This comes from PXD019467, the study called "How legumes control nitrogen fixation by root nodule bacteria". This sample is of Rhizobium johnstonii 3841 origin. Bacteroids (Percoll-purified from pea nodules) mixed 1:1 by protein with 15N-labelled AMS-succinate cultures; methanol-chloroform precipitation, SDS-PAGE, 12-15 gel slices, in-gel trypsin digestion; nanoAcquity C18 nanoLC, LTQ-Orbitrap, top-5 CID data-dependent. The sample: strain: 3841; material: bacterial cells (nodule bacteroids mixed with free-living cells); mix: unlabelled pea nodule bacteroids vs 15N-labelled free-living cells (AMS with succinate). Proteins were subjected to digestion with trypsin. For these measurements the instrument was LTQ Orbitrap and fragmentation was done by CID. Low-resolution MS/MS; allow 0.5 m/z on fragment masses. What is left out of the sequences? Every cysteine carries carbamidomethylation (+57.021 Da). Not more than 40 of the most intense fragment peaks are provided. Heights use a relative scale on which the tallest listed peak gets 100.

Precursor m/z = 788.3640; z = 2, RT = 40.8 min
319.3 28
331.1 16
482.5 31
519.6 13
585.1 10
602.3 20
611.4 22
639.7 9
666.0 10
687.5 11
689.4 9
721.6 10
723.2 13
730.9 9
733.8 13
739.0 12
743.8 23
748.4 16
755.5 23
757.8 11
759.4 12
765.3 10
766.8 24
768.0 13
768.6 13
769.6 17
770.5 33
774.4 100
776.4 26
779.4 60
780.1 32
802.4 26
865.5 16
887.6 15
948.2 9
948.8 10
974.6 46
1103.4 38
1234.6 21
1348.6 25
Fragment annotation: 319.3: y3 +GSR, 482.5: y4 +Y, 611.4: y5 +E, 774.4: y6 +Y, 887.6: y7 +I, 974.6: y8 +S, 1103.4: y9 +E, 1234.6: y10 +M, 1348.6: y11 +N, 602.3: b5, 689.4: b6 +S, 802.4: b7 +I, 666.0: y11-H2O++, 585.1: b5-NH3, 779.4: precursor-H2O++
Putative peptide: NLNMESIYEYGSR, 0.99
Modified residues: none
Molecular formula: C67H102N18O24S
Matched intensity: 54%
Backbone bonds with an ion: 9 of 12
From protein: Chitooligosaccharide deacetylase (RL3587, Q1MDA1)
Precursor neutral mass: 1574.713 Da